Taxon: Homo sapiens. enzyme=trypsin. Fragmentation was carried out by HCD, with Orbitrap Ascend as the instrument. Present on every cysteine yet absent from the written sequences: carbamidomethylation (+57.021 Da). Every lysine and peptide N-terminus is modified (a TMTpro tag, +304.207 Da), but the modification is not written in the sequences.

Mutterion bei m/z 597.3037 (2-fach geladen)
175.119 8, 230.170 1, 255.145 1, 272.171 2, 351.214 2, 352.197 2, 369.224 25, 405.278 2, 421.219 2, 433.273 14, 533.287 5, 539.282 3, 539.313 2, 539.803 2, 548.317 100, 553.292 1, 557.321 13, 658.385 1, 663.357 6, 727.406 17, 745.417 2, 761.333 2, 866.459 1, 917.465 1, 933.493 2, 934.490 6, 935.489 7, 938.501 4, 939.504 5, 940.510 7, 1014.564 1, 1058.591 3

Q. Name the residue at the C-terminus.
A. That is arginine (R).

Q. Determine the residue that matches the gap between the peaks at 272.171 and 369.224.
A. The spacing comes out at 97.053. That corresponds to proline (P), residue mass 97.053.

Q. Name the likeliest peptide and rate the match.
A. QPQS(ph)PPR (confidence 99%)

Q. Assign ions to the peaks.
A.
parent-H3PO4++: 548.317
y3+: 369.224
b4-H3PO4+: 727.406
b1+: 433.273
y1+: 175.119
y6-H3PO4+: 663.357
y2+: 272.171
y3-NH3+: 352.197
a1+: 405.278
y3-H2O+: 351.214
y6+: 761.333
b3+: 658.385
y2-NH3+: 255.145

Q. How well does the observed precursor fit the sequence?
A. The expected m/z is 597.3036, making the error +0.2 ppm.

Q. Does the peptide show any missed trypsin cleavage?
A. There are none.